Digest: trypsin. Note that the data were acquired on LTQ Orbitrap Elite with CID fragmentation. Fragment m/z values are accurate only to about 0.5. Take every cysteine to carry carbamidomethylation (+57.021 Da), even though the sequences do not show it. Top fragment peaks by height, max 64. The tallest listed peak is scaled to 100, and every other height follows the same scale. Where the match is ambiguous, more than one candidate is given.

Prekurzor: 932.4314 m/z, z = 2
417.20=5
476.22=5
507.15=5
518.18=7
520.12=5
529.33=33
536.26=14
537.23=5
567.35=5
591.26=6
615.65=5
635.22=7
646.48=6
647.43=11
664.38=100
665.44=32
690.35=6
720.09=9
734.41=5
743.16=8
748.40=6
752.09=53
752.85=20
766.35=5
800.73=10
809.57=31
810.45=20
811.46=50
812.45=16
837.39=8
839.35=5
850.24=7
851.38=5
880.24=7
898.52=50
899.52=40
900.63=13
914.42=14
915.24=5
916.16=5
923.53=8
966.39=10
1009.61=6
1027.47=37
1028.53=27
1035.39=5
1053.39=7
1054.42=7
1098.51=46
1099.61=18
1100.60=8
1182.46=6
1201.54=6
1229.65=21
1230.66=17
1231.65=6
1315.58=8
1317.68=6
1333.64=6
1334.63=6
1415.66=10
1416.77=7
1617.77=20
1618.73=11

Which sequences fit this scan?
FVDSGEMAESFPYRTK, 99%

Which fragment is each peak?
  567.35 y4
  664.38 y5 +P
  811.46 y6 +F
  898.52 y7 +S
  1027.47 y8 +E
  1098.51 y9 +A
  1229.65 y10 +M
  1415.66 y12 +GE
  752.09 y13²⁺ +S
  1617.77 y14 +D
  809.57 y14²⁺
  635.22 b6
  766.35 b7 +M
  837.39 b8 +A
  966.39 b9 +E
  1053.39 b10 +S
  646.48 y5-H2O
  647.43 y5-NH3
  1009.61 y8-H2O
  748.40 b7-H2O
  1035.39 b10-H2O
  1182.46 b11-H2O
  923.53 precursor-H2O²⁺
  665.44 y5+i
  812.45 y6+i
  1028.53 y8+i
  1099.61 y9+i
  1230.66 y10+i
  1416.77 y12+i
  1618.73 y14+i

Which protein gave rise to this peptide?
Histone acetyltransferase p300 (EP300, Q09472), residues 1343 to 1358.

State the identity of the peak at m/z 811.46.
m/z 811.46 is labelled y6, which refers to the last 6 residues (FPYRTK), charge 1+.

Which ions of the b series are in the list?
b6, b7, b8, b9 and b10.

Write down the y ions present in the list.
y4, y5, y6, y7, y8, y9, y10, y12, y13 and y14.